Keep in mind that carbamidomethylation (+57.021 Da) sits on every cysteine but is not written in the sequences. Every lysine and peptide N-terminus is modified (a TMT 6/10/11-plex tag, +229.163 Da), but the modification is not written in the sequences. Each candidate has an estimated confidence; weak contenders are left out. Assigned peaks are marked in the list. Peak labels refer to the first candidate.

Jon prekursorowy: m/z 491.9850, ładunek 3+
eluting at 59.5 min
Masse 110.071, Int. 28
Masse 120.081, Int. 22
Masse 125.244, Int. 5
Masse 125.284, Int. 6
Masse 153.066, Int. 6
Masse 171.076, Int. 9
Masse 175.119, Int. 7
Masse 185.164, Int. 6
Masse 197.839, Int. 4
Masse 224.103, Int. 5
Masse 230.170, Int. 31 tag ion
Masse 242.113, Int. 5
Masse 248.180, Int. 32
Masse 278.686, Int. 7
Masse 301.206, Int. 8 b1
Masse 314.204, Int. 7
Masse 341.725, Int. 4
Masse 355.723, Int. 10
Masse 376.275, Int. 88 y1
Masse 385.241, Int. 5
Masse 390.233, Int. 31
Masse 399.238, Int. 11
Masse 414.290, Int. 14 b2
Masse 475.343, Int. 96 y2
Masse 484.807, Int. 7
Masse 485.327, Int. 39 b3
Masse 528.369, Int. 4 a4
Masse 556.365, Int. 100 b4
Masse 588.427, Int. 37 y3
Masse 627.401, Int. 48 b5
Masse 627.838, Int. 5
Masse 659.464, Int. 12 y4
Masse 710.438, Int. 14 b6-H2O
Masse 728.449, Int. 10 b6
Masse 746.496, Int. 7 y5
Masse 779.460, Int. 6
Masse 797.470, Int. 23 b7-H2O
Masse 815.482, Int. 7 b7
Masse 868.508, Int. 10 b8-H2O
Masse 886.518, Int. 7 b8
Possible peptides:
1) AIAAATSALVK, probability 99%
Modifications: only the fixed ones | Formula: C61[13C]8H122N14[15N]2O18 | Precursor error: -0.0 ppm | Cleavages seen: 10 of 10 | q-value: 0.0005

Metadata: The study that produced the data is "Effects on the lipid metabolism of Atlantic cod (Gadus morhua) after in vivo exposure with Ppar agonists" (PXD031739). In terms of species, the sample is from Gadus morhua. Sample conditions: material: liver. The protein sample was treated with trypsin for digestion. Acquisition details: instrument Q Exactive, fragmentation HCD.